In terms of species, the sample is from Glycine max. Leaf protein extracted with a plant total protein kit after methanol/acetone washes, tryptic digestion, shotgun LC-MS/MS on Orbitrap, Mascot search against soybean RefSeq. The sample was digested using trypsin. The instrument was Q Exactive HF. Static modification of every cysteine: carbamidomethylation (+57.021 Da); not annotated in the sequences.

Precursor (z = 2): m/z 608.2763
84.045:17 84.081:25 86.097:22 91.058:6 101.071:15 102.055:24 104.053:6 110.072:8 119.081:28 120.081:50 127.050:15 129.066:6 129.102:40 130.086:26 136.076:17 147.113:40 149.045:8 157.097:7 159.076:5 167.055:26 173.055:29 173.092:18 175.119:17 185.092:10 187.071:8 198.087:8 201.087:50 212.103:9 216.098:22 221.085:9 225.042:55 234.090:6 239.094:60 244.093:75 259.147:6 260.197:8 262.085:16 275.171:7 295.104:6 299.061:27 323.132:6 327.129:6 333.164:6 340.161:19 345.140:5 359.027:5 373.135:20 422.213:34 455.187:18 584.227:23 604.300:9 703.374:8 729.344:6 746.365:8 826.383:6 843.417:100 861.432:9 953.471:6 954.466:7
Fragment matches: y7 = 843.417, b3 = 244.093, y1-H2O = 129.102, y1 = 147.113, y7++ = 422.213, b2 = 173.055, y1-NH3 = 130.086, immonium K-NH3 = 84.081, immonium E = 102.055, b6 = 584.227, immonium L/I = 86.097, a3 = 216.098, b4 = 373.135, int. PNQ = 340.161, int. PNQD = 455.187, immonium E-H2O = 84.045, immonium Q = 101.071, y2 = 260.197, y6 = 746.365, y7-NH3 = 826.383, y6-NH3 = 729.344, a4 = 345.140
Best match: GDAEPNQDELK, firm, 99%
Monoisotopic mass: 1214.5415 Da
Precursor error: -2.8 ppm
Intensity explained: 51%
Bond coverage: 7 of 10
Neutral mass: 1214.538 Da
Residues whose order the peaks leave open: G1-D2, Q7-E9